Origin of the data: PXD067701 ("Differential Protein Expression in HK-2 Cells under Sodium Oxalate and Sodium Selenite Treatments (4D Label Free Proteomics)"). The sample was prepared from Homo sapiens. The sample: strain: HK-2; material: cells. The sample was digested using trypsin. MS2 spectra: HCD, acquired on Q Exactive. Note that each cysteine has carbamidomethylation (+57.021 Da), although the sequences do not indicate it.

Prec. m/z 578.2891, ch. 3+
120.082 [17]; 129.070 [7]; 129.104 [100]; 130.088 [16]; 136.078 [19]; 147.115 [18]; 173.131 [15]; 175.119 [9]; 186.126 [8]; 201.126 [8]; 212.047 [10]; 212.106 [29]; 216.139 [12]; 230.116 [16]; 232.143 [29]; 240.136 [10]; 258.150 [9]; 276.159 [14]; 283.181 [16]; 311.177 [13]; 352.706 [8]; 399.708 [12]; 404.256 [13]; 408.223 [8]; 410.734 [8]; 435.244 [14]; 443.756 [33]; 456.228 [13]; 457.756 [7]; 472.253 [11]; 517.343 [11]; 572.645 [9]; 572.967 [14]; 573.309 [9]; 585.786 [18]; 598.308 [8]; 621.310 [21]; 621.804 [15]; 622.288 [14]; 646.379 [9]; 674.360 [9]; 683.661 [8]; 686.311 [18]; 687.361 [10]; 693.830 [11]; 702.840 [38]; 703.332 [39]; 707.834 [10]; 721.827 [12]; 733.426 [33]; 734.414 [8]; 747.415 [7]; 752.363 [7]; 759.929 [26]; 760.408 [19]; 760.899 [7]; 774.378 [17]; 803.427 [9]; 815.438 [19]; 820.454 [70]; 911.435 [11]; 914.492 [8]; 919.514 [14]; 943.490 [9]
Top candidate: GATVYATGTHAQVEDGR
Confidence: very high
Chemical formula: C72H113N23O27
Monoisotopic mass: 1731.8176 Da
Mass error: +16.1 ppm
Intensity explained: 27%
Bond coverage: 9 of 16
Protein's organism: Homo sapiens
Observed mass: 1731.845 Da
Specificity: one end was not made by the enzyme
Residues whose order the peaks leave open: G1-T3, Y5-A6, T7-T9, Q12-E14
Peak labels:
136.078 immonium Y
175.119 y1
212.106 b3-H2O
230.116 b3
232.143 y2
311.177 b4-H2O
456.228 y8++
585.786 y11++
686.311 y6-NH3
693.830 b14++
702.840 y13++
703.332 y6
752.363 y14++
774.378 y7
911.435 y8